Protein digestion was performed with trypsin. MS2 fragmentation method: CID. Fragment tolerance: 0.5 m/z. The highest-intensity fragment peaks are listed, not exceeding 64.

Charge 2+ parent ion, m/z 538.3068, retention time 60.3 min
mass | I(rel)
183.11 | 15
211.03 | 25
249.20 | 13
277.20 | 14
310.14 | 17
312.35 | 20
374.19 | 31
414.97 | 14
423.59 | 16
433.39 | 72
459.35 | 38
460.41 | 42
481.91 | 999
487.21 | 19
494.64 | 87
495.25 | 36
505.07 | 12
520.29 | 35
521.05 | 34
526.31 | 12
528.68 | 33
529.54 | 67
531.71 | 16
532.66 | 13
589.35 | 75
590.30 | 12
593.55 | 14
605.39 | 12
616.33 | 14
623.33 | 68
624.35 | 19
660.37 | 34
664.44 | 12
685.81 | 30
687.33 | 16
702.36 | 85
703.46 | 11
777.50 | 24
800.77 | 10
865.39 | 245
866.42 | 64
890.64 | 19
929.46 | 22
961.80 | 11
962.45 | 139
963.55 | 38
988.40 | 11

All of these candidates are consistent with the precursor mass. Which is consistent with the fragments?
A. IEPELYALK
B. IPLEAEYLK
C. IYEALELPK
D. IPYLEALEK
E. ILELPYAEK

Candidate D. b and y ions matched in the spectrum: 4 for A, 9 for B, 5 for C, 14 for D and 4 for E.

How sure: confident, 99%
Fragment annotation: b2 (211.03), b3 (374.19), y7(2+) (433.39), a4 (459.35), y8(2+) (481.91), b4 (487.21), y5 (589.35), y5 iso1 (590.30), b5 (616.33), b6 (687.33), y6 (702.36), y6 iso1 (703.46), y7 (865.39), y7 iso1 (866.42), b8 (929.46), y8 (962.45), y8 iso1 (963.55)